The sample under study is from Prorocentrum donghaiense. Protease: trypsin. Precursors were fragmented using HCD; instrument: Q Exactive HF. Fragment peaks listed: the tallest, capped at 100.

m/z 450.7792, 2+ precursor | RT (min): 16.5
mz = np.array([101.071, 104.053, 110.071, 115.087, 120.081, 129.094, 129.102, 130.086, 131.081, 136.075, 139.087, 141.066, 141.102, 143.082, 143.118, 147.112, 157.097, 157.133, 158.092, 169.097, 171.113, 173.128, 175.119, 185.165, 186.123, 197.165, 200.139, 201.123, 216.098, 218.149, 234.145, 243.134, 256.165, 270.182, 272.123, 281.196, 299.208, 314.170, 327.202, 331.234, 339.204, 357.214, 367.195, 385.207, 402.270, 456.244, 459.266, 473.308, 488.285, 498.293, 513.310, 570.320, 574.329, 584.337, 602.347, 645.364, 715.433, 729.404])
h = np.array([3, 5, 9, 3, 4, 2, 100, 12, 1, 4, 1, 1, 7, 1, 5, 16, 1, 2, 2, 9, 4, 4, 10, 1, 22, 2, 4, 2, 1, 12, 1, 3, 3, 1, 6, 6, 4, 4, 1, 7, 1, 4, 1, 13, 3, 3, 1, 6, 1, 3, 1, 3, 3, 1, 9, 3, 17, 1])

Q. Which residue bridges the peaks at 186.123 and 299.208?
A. Spacing 113.085 -> leucine or isoleucine (L/I), residue mass 113.084.

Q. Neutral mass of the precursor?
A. Subtract 1.00728 from the m/z and multiply the result by 2: 899.544 Da.

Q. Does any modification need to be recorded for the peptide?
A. No reportable modification.

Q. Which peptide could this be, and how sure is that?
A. GKLEAAIAK 99%

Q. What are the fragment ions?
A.
129.102 → y1-H2O
130.086 → y1-NH3
147.112 → y1
169.097 → b2-NH3
186.123 → b2
200.139 → y2-H2O
201.123 → y2-NH3
218.149 → y2
256.165 → internal AAI
272.123 → internal EAA
281.196 → b3-H2O
299.208 → b3
314.170 → internal LEA
327.202 → internal AAIA
331.234 → y3
385.207 → internal LEAA
402.270 → y4
473.308 → y5
570.320 → b6
584.337 → y6-H2O
602.347 → y6
715.433 → y7

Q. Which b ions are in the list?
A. b2, b3 and b6.